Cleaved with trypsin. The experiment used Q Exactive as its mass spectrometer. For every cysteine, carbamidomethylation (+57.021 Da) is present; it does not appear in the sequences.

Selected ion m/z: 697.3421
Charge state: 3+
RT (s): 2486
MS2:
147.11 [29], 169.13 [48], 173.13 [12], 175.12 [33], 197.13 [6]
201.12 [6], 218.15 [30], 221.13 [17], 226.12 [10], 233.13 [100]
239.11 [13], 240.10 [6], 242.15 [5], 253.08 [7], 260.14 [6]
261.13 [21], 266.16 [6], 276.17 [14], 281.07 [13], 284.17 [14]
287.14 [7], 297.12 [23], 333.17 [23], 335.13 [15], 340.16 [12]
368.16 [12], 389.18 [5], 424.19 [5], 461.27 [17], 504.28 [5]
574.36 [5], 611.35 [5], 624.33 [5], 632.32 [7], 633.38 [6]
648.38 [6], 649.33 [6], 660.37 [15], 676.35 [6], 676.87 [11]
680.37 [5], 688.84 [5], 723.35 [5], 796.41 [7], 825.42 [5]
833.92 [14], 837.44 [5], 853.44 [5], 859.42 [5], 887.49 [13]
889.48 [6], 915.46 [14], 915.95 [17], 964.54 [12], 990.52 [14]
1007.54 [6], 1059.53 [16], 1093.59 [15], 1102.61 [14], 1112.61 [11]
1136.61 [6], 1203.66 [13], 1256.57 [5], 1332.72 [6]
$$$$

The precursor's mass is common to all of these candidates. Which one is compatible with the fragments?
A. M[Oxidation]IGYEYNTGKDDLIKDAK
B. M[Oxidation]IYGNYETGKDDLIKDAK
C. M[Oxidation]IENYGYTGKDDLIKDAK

B
Totals of matched b and y ions: 9 for A, 12 for B and 9 for C.

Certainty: very high
Ion assignments:
a2 233.13
y2 218.15
y1 147.11
y3 333.17
b2 261.13
y4 461.27
y16(2+) iso1 915.95
internal YGN 335.13
y10 1102.61
y15(2+) 833.92
y16(2+) 915.46
y11 1203.66
y14-H2O(2+) 796.41
y2-NH3 201.12
b2-CH4SO 197.13
y12 1332.72
y15-NH3(2+) 825.42
b3 424.19
y5 574.36